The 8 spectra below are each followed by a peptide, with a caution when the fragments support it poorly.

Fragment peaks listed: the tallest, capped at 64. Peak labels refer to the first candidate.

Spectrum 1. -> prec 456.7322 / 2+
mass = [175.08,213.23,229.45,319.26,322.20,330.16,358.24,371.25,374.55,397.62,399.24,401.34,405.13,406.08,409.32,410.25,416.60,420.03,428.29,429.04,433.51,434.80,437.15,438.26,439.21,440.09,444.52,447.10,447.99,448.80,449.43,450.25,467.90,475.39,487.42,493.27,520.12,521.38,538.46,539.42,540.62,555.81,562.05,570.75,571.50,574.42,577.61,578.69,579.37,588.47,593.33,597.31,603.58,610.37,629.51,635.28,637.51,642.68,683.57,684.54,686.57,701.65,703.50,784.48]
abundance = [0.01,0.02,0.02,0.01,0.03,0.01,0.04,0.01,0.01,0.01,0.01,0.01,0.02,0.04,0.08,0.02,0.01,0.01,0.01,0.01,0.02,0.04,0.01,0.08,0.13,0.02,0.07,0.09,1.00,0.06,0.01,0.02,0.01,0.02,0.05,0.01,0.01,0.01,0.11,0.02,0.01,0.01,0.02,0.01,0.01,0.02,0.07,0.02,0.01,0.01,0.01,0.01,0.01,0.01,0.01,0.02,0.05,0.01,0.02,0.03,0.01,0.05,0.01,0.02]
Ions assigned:
y2 322.20
b3-NH3 358.24
y3 409.32
y3 iso1 410.25
parent-H2O++ 447.99
b4-NH3 487.42
y4 538.46
y4 iso1 539.42
b5-NH3 574.42
y5 637.51
Interpretation: QFVESFR
Match probability: 0.95
Alternatives: none

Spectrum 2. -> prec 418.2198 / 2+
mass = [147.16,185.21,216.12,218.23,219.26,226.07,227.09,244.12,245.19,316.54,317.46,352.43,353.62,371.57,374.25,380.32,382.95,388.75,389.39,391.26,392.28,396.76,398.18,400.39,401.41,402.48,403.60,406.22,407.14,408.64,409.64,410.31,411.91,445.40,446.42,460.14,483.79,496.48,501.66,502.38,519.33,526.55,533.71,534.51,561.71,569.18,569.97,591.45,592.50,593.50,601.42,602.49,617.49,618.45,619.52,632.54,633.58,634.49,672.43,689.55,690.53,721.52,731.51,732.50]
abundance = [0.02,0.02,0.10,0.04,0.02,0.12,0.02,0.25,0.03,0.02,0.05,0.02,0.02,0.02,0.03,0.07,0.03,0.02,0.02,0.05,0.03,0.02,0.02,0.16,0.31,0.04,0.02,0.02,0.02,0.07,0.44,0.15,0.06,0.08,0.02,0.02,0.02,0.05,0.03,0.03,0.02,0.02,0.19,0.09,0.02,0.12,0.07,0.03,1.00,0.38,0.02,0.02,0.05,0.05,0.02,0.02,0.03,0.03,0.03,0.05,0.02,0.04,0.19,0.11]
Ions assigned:
a2 216.12
y2 218.23
b2-H2O 226.07
b2 244.12
y3 317.46
b3-NH3 374.25
b3 391.26
parent-H2O++ 409.64
y4 445.40
y4 iso1 446.42
b4-NH3 502.38
b4 519.33
y5 592.50
y5 iso1 593.50
b5-NH3 601.42
b5 618.45
b5 iso1 619.52
b6-NH3 672.43
b6 689.55
b6 iso1 690.53
y6 721.52
Interpretation: NEFQVAK
Match probability: 0.95
Alternatives: none

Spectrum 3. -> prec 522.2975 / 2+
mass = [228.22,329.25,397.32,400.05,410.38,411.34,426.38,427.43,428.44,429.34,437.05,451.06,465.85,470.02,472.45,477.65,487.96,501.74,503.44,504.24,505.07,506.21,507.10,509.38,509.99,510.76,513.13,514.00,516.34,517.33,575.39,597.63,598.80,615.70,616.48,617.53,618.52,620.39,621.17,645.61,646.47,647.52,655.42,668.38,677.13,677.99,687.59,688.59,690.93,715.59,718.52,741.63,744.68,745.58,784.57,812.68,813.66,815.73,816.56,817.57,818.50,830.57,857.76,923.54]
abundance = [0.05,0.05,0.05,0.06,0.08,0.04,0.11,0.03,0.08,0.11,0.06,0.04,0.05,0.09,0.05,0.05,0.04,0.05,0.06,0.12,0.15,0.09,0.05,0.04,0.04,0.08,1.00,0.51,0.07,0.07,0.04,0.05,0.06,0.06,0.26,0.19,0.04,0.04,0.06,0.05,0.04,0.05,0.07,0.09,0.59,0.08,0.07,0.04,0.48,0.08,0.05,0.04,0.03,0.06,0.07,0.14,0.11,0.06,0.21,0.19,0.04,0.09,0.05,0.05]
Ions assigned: none made
Interpretation: not identified

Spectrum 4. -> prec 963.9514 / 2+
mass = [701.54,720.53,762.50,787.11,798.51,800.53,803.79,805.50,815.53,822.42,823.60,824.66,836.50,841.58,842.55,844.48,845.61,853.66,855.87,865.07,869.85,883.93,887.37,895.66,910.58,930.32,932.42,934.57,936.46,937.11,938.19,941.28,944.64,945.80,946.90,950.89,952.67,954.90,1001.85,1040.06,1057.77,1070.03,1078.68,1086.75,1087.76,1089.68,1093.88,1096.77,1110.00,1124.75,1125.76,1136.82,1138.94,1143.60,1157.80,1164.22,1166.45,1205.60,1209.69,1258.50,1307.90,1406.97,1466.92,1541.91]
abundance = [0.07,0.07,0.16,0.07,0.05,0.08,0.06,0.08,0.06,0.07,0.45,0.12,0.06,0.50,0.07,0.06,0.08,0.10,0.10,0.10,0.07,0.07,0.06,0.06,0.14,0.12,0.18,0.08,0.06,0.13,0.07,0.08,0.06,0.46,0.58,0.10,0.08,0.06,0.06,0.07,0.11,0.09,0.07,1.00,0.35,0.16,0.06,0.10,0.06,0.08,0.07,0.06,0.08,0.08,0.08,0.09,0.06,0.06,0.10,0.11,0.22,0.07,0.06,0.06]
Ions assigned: none made
Interpretation: none found

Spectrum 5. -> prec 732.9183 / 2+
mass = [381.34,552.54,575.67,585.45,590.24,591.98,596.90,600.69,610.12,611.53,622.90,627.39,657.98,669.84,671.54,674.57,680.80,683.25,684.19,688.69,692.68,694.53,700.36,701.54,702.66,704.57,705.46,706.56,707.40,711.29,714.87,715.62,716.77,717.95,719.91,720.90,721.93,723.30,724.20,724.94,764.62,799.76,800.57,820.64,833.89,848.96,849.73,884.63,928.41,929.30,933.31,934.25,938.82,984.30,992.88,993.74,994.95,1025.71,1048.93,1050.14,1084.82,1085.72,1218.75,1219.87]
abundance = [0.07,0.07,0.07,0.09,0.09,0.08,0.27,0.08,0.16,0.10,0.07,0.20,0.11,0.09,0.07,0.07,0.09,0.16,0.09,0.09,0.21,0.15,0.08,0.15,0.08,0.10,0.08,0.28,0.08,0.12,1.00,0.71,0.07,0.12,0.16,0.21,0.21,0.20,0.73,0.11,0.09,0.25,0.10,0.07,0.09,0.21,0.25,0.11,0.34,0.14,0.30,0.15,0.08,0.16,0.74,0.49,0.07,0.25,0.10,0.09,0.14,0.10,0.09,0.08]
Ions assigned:
y5 610.12
y6 723.30
parent-H2O++ 724.20
Interpretation: IVNISSQLGQLHR
Match probability: 0.55
Alternatives: none

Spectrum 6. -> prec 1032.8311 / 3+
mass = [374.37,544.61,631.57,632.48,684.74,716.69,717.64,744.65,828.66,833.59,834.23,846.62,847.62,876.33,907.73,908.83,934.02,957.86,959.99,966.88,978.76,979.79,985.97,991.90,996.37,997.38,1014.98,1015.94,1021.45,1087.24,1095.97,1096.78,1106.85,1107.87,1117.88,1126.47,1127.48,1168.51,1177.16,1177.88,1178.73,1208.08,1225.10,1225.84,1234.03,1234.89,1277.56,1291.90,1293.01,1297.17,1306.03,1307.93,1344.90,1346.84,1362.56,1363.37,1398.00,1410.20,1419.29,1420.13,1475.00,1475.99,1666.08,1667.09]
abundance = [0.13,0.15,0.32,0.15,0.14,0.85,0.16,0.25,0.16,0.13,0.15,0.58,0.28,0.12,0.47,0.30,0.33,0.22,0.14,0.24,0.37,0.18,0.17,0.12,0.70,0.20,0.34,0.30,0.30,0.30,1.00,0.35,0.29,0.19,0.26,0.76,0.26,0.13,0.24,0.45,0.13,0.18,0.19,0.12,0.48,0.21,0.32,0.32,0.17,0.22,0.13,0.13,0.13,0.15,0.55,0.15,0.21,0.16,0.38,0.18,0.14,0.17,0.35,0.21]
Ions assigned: none made
Interpretation: none found

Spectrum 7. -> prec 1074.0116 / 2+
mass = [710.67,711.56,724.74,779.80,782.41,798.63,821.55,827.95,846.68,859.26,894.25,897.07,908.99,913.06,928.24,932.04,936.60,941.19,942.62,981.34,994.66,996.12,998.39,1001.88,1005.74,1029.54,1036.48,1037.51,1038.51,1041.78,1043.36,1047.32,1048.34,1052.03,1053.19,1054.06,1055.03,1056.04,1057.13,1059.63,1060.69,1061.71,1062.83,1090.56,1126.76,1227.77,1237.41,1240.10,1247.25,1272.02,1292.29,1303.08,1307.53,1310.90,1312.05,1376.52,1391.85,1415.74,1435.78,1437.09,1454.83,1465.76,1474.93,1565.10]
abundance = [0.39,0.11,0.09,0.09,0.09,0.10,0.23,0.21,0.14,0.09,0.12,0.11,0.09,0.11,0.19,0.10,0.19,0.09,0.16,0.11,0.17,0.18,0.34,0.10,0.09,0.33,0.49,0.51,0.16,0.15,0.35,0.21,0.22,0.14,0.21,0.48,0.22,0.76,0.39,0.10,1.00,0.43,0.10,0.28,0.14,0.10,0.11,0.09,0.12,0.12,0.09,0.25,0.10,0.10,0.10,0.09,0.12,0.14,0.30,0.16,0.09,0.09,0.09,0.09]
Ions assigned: none made
Interpretation: no peptide assigned

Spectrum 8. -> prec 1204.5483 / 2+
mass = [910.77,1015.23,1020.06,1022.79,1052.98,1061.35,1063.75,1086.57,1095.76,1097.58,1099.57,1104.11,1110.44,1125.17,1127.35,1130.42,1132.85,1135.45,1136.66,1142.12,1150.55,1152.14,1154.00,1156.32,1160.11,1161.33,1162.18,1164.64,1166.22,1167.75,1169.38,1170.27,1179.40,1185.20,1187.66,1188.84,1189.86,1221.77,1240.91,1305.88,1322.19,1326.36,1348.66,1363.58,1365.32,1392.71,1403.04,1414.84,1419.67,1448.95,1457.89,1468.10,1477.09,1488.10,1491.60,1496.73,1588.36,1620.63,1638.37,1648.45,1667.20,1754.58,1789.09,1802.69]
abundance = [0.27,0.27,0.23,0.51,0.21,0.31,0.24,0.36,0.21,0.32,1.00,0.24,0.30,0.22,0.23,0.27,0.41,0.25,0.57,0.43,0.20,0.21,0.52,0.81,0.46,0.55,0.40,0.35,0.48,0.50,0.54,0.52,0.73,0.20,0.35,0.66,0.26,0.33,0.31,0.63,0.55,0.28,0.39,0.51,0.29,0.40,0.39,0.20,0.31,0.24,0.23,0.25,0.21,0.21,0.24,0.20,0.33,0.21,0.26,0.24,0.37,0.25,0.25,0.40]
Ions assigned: none made
Interpretation: unassigned

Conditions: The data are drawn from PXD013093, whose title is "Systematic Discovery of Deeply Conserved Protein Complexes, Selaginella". The sample analysed here came from Selaginella moellendorffii. Protease for the digest: trypsin. Source instrument: Orbitrap Fusion Lumos. MS2 resolution: low (0.5 m/z tolerance).